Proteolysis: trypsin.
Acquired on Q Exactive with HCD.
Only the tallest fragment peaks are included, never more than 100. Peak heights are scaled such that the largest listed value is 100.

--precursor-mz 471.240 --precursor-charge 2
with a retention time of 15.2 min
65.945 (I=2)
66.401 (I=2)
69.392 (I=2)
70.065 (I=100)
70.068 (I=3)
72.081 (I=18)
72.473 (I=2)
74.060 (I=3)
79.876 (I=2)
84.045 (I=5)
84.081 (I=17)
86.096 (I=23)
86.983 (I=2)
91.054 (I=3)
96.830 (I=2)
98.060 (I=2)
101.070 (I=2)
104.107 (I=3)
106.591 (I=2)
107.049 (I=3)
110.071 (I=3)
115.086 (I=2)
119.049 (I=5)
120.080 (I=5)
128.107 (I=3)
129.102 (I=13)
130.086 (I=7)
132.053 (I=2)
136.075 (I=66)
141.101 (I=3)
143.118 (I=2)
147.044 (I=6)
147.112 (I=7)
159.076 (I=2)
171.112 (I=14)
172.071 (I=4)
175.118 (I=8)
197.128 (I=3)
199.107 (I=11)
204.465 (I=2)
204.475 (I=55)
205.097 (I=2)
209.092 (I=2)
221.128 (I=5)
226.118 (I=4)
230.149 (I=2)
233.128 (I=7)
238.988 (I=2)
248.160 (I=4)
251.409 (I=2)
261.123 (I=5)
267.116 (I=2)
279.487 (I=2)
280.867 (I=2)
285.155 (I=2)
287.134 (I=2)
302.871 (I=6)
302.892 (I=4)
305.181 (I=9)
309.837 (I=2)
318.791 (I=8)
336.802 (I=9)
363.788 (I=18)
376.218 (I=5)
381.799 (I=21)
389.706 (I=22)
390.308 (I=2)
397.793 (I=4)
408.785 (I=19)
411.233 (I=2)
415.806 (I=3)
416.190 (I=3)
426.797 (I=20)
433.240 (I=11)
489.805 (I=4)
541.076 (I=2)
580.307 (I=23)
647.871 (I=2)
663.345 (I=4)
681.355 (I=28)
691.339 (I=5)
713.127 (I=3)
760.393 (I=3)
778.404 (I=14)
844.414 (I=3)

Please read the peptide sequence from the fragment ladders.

The neutral mass of the precursor (m/z 471.240, 2+) is 940.465 Da.

Stepping through the y ions from the C-terminus, beginning from water plus a proton (19.018):
y1 147.112: +128.094 = K
y2 248.160: +101.048 = T
y3 305.181: +57.021 = G
y4 376.218: +71.037 = A
y5 433.240: +57.022 = G
y6 580.307: +147.067 = F
y7 681.355: +101.048 = T
Remaining mass between the last y ion and MH+: 260.12 = possibly L/I + M(+15.99), or P + Y

Result: (260.12 Da)TFGAGTK, incomplete where a mass is shown.

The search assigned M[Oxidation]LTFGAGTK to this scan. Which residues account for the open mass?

- M[Oxidation]L: calculated 260.119, observed 260.12
The peptide's calculated mass is 940.469 Da.

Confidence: 99%
Peak labels:
m/z 147.112: y1
m/z 248.160: y2
m/z 305.181: y3
m/z 376.218: y4
m/z 433.240: y5
m/z 580.307: y6
m/z 681.355: y7
m/z 261.123: b2
m/z 129.102: y1-H2O
m/z 130.086: y1-NH3
m/z 230.149: y2-H2O
m/z 663.345: y7-H2O
m/z 197.128: b2-CH4SO
m/z 233.128: a2
m/z 74.060: immonium T
m/z 84.081: immonium K-NH3
m/z 86.096: immonium L/I
m/z 120.080: immonium F